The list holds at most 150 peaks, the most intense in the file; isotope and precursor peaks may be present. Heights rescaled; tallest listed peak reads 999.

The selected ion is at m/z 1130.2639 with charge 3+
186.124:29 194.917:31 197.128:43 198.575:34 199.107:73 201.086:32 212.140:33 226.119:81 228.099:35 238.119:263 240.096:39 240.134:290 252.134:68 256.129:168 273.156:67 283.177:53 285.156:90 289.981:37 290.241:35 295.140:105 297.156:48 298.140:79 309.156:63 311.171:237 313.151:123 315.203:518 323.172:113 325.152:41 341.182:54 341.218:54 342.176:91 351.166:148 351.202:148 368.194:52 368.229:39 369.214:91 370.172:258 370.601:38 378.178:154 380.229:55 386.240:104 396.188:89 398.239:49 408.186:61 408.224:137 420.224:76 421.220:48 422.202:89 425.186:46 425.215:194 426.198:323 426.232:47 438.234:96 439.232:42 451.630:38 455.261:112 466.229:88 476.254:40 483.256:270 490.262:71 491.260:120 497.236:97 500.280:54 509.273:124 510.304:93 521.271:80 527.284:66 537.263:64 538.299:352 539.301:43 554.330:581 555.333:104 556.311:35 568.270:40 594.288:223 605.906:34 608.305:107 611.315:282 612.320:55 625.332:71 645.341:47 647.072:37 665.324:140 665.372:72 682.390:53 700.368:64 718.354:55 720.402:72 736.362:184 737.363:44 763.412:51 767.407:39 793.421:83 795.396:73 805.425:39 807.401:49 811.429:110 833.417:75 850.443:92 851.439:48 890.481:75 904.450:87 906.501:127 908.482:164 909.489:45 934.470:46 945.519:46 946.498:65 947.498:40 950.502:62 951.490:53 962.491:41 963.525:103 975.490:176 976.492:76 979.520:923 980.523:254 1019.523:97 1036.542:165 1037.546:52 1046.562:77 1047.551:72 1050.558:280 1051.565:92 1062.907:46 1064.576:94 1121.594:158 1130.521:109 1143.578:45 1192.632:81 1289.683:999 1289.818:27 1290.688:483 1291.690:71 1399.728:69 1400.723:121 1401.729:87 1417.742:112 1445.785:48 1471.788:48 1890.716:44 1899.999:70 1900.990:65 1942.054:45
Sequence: SAPASLPVNNLPQSLPTGNIQPAAAPAEQPAAPAK - 0.99
Elemental formula: C149H242N42O48 | Error: -2.6 ppm | Intensity explained: 66% | Cleavages seen: 17 of 34 | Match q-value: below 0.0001 | Protein's organism: Chlorobaculum tepidum | Precursor neutral mass: 3387.770 Da | Residues whose order the peaks leave open: S1-P3, A4-L6, P7-N10, P12-Q13, S14-L15, P16-I20, P26-A27, P30-A31, P33-K35
Marked peaks: 1289.68 is b13, 979.52 is y10, 554.33 is y6, 315.20 is y3, 1290.69 is b13 iso1, 538.30 is PVNNL internal, 426.20 is PAEQ internal, 240.13 is APA internal, 611.32 is PTGNIQ internal, 1050.56 is y11, 483.26 is PTGNI internal, 238.12 is b3-H2O, 370.17 is PTGN internal, 980.52 is y10 iso1, 311.17 is PVN internal, 594.29 is PAEQPA internal, 425.22 is PVNN internal, 256.13 is b3, 1121.59 is y12, 408.22 is PAAAP internal, 509.27 is b6-H2O, 313.15 is PQS internal, 1400.72 is y15-NH3, 1417.74 is y15, 811.43 is y8, 295.14 is PQS-H2O internal, 555.33 is y6 iso1, 386.24 is y4, 1064.58 is b11, 1051.57 is y11 iso1, 369.21 is y4-NH3, 342.18 is NNL internal, 285.16 is GNI internal, 396.19 is b5-H2O, 1401.73 is y15-NH3 iso1, 793.42 is y8-H2O, 1192.63 is y13, 226.12 is PQ internal, 298.14 is PAE internal, 1046.56 is b11-H2O, 199.11 is PT internal, 1047.55 is b11-NH3, 490.26 is y10(2+), 1291.69 is b13 iso2, 1900.00 is y20, 1399.73 is y15-H2O, 527.28 is b6, 1900.99 is y20 iso1, 700.37 is y15-H2O(2+), 309.16 is b4-H2O, 950.50 is y20(2+), 612.32 is PTGNIQ internal iso1, 951.49 is b10, 682.39 is y7, 368.19 is QPAA internal, 297.16 is QPA internal, 1471.79 is b15-H2O, 426.23 is LPQS internal, 645.34 is y14(2+), 934.47 is b10-NH3, 197.13 is PV internal, 539.30 is PVNNL internal iso1, 439.23 is NNLP internal, 962.49 is y10-NH3, 368.23 is y4-H2O, 201.09 is AE internal

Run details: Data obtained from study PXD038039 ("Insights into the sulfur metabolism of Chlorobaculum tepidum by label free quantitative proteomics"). This sample is of Chlorobaculum tepidum TLS origin. Conditions of this sample: material: whole cell lysate; time: 20 hours post incubation. Digestion was done with trypsin. Peptide fragmentation: HCD.